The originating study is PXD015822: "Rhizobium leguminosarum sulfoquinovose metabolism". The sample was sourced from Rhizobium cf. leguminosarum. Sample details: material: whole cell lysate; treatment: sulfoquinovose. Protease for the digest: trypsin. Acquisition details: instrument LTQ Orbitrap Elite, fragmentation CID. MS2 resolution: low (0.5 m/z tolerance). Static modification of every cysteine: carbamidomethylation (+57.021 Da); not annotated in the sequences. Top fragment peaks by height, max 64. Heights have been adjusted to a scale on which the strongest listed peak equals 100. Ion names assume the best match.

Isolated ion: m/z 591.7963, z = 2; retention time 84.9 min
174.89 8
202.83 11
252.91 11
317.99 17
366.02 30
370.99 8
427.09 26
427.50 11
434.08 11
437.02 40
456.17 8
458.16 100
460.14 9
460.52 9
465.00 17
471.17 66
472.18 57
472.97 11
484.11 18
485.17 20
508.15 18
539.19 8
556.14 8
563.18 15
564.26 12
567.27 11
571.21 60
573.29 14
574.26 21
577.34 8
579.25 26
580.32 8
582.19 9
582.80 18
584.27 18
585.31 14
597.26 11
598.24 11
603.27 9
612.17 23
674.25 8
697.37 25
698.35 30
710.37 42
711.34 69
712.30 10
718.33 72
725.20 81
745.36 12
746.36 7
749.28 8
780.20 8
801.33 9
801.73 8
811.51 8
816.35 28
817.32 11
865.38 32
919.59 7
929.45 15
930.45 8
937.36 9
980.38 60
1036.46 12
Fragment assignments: 458.16 is y4, 571.21 is y5, 718.33 is y6, 865.38 is y7, 980.38 is y8, 556.14 is y9 2+, 317.99 is b3, 465.00 is b4, 612.17 is b5, 725.20 is b6, 937.36 is b8, 1036.46 is b9, 582.80 is prec-H2O 2+
Ranking:
1. AMDFFIPDVK 99%
Mods: none
Elemental formula: C56H83N11O15S
Monoisotopic mass: 1181.5791 Da
Explained intensity: 37%
Backbone bonds with an ion: 8 of 9
Residues whose order the peaks leave open: P7-D8